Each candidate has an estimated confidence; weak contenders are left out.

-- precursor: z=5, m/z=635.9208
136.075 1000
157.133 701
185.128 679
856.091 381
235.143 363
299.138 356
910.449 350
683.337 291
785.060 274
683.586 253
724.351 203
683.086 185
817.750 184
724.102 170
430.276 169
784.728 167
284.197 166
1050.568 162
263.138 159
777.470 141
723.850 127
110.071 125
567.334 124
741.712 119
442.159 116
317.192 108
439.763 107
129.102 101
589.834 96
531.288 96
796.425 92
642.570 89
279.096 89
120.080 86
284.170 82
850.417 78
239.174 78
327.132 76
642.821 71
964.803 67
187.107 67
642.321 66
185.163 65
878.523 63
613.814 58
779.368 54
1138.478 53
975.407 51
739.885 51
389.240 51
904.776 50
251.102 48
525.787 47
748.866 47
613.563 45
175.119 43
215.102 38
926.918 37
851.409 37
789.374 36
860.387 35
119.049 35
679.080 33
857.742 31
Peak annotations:
- 136.075: Y immonium
- 157.133: a2
- 185.128: b2
- 856.091: y23^3
- 235.143: internal-VY-28
- 299.138: internal-YY-28
- 910.449: y24^3
- 785.060: y21^3 M+1
- 817.750: y22^3
- 430.276: y4
- 784.728: y21^3
- 284.197: b3
- 1050.568: y10
- 263.138: internal-VY
- 777.470: y7
- 110.071: H immonium
- 567.334: y5
- 741.712: y20^3
- 442.159: internal-YYD
- 317.192: y3
- 439.763: y8^2
- 589.834: y11^2
- 531.288: y15^3
- 796.425: y15^2
- 279.096: internal-YD
- 284.170: y5^2
- 327.132: internal-YY
- 964.803: y25^3
- 187.107: internal-DV-28
- 878.523: y8
- 739.885: y14^2
- 389.240: y7^2
- 251.102: internal-YD-28
- 525.787: y10^2
- 175.119: y1
- 215.102: internal-DV
Ranking:
1. ALVYYDVESC[Carbamidomethyl]RLDIGNEKGDTPLHIAAR (confidence 99%)
Molecular formula: C138H219N39O45S
Theoretical neutral mass: 3174.5768 Da
Mass error: -2.9 ppm
Intensity explained: 74%
Backbone bonds with an ion: 17 of 27
Protein match: Ankyrin repeat domain-containing protein 27 (ANKRD27, Q96NW4)
Protein's organism: Homo sapiens
Residues the ladder does not order: A1-L2, S9-D13, G15-E17, G19-D20, P22-L23

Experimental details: Sample: Homo sapiens. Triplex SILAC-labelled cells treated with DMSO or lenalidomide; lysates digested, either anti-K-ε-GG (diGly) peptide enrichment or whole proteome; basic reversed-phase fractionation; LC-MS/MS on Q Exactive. The sample: extract: whole proteome; method: triplex SILAC (light/medium/heavy), basic reversed-phase fractionation, Q Exactive; silac mix: light lenalidomide 1 uM, medium lenalidomide 10 uM, heavy DMSO; fraction: 12. Digestion protease: trypsin. Fragmentation by HCD.